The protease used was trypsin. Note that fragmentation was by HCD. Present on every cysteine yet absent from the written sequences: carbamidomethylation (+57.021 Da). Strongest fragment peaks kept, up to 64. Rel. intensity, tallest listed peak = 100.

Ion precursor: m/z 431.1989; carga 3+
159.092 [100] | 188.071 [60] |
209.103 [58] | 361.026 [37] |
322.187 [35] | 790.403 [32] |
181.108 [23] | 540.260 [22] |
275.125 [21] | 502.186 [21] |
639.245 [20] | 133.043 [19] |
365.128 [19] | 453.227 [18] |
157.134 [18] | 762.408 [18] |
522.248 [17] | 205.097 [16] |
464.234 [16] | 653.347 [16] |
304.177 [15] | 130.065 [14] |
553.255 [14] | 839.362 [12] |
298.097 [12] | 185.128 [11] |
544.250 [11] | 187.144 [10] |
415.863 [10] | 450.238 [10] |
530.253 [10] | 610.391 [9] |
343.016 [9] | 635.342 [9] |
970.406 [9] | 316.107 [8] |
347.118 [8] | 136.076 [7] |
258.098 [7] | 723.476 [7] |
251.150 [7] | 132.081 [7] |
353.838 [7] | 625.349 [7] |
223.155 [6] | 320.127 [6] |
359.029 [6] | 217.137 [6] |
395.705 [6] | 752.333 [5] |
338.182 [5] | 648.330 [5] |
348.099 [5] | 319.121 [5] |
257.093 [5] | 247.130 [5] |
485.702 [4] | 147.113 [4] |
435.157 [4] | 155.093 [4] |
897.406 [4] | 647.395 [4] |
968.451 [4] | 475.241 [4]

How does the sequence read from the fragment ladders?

Taking the precursor at m/z 431.1989 with its charge of 3+, we get a neutral mass of 1290.575 Da.

y ions read from the C-terminal end; the starting point is water plus a proton (19.018):
y1 205.097: +186.079 = W
y2 365.128: +160.031 = C(+57.02)
y3 502.186: +137.058 = H
y4 639.245: +137.059 = H
y5 752.333: +113.088 = L/I
y6 839.362: +87.029 = S
y7 970.406: +131.044 = M
Whole peptide (MH+) minus the last y ion: 321.18 = an open gap

b series | from N-terminus | start H+ (1.007):
b2 209.103: +208.096 = possibly A + H
b3 322.187: +113.084 = L/I
b4 453.227: +131.040 = M
b5 540.260: +87.033 = S
b6 653.347: +113.087 = L/I
b7 790.403: +137.056 = H
MH+ minus water minus the last b ion: 483.17 = an open gap

From these steps alone: [208.096 Da]LMSLHHCW. Each L may be isoleucine.

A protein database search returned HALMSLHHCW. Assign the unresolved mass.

208.096 Da is HA, whose residues add up to 208.096.
The peptide's calculated mass is 1290.575 Da.

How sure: 0.99
Assigned peaks: 133.043 -> C(cam) immonium, 157.134 -> int. AL-CO, 159.092 -> W immonium, 181.108 -> a2, 185.128 -> int. AL, 205.097 -> y1, 209.103 -> b2, 223.155 -> int. LH-CO, 247.130 -> int. HH-CO, 251.150 -> int. LH, 275.125 -> int. HH, 298.097 -> int. HC, 304.177 -> b3-H2O, 320.127 -> y4(2+), 322.187 -> b3, 338.182 -> int. SLH, 347.118 -> y2-H2O, 365.128 -> y2, 395.705 -> b7(2+), 435.157 -> int. HHC, 453.227 -> b4, 464.234 -> b8(2+), 475.241 -> int. SLHH, 485.702 -> y7(2+), 502.186 -> y3, 522.248 -> b5-H2O, 540.260 -> b5, 544.250 -> b9(2+), 625.349 -> a6, 639.245 -> y4, 653.347 -> b6, 752.333 -> y5, 762.408 -> a7, 790.403 -> b7, 839.362 -> y6, 970.406 -> y7